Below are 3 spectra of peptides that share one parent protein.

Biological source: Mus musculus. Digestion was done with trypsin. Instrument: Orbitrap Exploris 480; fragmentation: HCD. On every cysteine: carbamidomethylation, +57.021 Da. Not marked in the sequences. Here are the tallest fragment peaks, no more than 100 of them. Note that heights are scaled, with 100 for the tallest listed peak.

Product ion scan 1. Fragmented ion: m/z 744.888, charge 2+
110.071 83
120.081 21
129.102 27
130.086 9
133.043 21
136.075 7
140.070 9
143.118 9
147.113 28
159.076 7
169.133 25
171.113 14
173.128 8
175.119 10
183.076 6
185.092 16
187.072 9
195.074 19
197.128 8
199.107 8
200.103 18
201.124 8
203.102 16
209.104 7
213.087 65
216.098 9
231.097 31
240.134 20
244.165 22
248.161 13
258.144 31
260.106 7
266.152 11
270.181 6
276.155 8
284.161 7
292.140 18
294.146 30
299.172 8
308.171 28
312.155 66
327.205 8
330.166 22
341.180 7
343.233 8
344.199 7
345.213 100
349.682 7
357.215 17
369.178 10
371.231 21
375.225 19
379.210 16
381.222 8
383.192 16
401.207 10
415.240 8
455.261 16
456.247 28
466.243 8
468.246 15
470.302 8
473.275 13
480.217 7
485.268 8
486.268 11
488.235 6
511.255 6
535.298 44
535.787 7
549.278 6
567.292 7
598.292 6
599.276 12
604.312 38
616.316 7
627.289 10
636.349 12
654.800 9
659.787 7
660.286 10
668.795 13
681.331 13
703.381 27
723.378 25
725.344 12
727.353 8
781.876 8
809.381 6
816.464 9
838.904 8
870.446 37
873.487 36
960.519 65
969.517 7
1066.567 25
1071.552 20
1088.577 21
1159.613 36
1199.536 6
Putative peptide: ETVAQSGLVMQPTK, 99%
Peak assignments: 129.102 y1-H2O, 130.086 y1-NH3, 147.113 y1, 173.128 int TV-CO, 199.107 int PT, 200.103 int AQ, 201.124 int TV, 203.102 a2, 213.087 b2-H2O, 216.098 int QS, 231.097 b2, 240.134 int SGL-H2O, 248.161 y2, 258.144 int SGL, 260.106 int MQ, 270.181 int GLV, 299.172 int VAQ, 312.155 b3-H2O, 327.205 y3-H2O, 330.166 b3, 344.199 int LVM, 345.213 y3, 357.215 int SGLV, 383.192 b4-H2O, 401.207 b4, 455.261 y4-H2O, 456.247 y4-NH3, 473.275 y4, 511.255 b5-H2O, 535.787 y10-H2O 2+, 604.312 y5, 703.381 y6, 816.464 y7, 873.487 y8, 960.519 y9, 1071.552 y10-NH3, 1088.577 y10, 1159.613 y11
Looks chimeric with: LGHASTNQSDTSHLLNQTGGSSGEDCPVFSTPGHPK [z=5] - 171.113 b2, 244.165 y2, 308.171 b3, 379.210 b4, 381.222 y3, 466.243 b5, 535.298 y5, 567.292 b6, 636.349 y6, 681.331 b7, 723.378 y7, 870.446 y8, 969.517 y9, 1066.567 y10, 1199.536 b12

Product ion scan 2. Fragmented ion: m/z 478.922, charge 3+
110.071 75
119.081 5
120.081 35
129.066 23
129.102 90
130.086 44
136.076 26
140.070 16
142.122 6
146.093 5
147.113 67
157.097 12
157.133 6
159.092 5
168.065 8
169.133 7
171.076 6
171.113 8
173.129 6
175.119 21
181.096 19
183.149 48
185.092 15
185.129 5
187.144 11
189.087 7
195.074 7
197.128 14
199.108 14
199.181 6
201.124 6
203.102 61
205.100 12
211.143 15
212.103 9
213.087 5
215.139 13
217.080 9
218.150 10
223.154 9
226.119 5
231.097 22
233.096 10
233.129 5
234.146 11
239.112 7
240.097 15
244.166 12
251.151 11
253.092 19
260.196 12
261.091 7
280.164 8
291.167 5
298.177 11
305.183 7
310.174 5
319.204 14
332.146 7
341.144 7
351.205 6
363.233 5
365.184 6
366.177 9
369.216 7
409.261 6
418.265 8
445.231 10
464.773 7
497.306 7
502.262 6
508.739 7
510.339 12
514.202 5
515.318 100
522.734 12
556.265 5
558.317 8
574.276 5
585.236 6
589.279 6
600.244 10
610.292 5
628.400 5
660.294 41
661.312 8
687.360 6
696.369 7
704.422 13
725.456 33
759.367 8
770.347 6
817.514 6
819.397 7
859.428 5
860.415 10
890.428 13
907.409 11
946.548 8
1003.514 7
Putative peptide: QQTMELGHHILK, 99%
Peak assignments: 110.071 immonium H, 129.102 y1-H2O, 130.086 y1-NH3, 147.113 y1, 187.144 y3 2+, 239.112 b2-H2O, 240.097 b2-NH3, 260.196 y2, 332.146 int GHH, 341.144 b3-NH3, 409.261 y7 2+, 445.231 int LGHH, 464.773 y8-H2O 2+, 510.339 y4, 522.734 b9-H2O 2+, 600.244 b5-H2O, 704.422 y6, 770.347 b7-H2O, 817.514 y7, 907.409 b8-H2O, 946.548 y8

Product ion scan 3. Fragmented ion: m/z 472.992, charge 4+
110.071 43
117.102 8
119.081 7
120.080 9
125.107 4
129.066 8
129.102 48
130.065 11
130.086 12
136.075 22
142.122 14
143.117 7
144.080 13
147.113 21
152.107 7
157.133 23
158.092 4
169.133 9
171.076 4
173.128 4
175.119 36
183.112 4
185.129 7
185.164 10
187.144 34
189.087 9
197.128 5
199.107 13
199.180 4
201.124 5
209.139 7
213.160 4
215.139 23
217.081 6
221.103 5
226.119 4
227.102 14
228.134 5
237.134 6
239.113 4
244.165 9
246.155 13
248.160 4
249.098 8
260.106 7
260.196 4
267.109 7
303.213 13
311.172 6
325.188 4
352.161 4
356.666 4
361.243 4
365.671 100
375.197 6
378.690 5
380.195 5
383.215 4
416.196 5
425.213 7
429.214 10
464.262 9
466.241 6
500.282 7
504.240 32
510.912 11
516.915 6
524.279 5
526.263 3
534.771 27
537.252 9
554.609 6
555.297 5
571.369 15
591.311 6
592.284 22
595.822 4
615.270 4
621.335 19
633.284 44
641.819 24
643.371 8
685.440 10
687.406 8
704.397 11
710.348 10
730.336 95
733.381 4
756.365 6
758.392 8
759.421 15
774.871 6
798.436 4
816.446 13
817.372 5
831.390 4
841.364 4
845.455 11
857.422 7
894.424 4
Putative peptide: GAVIEHVDHSGMRPLDR, 99%
Peak assignments: 110.071 immonium H, 129.066 b2, 158.092 y1-NH3, 175.119 y1, 228.134 b3, 466.241 y8 2+, 500.282 y4, 516.915 y13 3+, 526.263 y9-NH3 2+, 534.771 y9 2+, 554.609 y14 3+, 592.284 y10 2+, 641.819 y11 2+, 710.348 y12 2+, 774.871 y13 2+

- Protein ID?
  Protein TANC1 (Tanc1, Q0VGY8).